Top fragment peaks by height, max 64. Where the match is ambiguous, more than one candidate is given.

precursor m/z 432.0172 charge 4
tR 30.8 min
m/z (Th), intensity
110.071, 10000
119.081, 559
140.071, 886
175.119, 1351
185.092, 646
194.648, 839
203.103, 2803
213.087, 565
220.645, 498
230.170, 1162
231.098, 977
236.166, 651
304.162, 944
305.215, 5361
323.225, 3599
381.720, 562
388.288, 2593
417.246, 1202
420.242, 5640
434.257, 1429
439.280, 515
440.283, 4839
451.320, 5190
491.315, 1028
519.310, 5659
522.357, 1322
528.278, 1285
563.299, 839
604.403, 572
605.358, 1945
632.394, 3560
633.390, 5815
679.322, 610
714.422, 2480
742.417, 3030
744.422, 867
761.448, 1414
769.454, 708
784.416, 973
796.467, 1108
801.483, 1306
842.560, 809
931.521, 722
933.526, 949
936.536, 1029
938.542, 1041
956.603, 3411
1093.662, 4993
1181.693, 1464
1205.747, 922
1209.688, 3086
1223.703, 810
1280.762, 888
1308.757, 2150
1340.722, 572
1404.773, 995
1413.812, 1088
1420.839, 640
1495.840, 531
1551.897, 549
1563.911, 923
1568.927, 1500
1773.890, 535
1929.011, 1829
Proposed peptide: [TMTpro]-DVLMISLTPK[TMTpro] (90%)
Mods: a TMTpro tag on the N-terminus and a TMTpro tag on K10; Theoretical neutral mass: 1724.0403 Da; Precursor error: -0.4 ppm; Share of listed intensity explained: 27%; Backbone bonds with an ion: 4 of 9; Neutral mass: 1724.040 Da; Residues the ladder does not order: M4-P9
Peak assignments:
451.320  y1
1093.662  y7
420.242  b1
519.310  b2
632.394  b3
491.315  a2
604.403  a3
305.215  tag ion

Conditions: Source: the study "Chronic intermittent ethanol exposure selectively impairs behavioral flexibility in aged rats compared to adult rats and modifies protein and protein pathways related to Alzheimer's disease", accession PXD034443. The material is from Rattus norvegicus. The protease here was trypsin. Spectrometer: Q Exactive HF.